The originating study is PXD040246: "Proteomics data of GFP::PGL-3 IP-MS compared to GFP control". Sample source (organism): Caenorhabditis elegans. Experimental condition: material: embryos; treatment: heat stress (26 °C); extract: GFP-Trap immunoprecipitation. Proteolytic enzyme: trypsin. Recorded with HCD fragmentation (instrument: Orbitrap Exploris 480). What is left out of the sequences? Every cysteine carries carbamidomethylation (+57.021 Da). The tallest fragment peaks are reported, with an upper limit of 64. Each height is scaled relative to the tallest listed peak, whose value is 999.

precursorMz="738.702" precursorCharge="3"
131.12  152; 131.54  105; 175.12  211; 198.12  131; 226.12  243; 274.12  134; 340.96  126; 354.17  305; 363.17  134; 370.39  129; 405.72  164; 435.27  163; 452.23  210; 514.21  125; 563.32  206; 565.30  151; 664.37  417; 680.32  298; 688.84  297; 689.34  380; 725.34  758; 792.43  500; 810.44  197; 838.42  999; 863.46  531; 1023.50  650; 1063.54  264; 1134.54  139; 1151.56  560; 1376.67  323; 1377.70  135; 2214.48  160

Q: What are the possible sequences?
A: ICLSHNIPQQCAQTQFIR
Match probability: 0.99

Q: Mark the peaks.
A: y1 (175.12) | internal PQ-CO (198.12) | internal PQ (226.12) | b2 (274.12) | internal PQQ (354.17) | b6++ (363.17) | y3 (435.27) | internal LSHN (452.23) | y4 (563.32) | y5 (664.37) | y11-NH3++ (680.32) | y11++ (688.84) | y11++ 13C (689.34) | b6 (725.34) | y6 (792.43) | b7 (838.42) | y7 (863.46) | y8 (1023.50) | b9 (1063.54) | y9-NH3 (1134.54) | y9 (1151.56) | y11 (1376.67)

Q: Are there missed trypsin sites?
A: No site was missed.

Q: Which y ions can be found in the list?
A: y1, y3, y4, y5, y6, y7, y8, y9 and y11.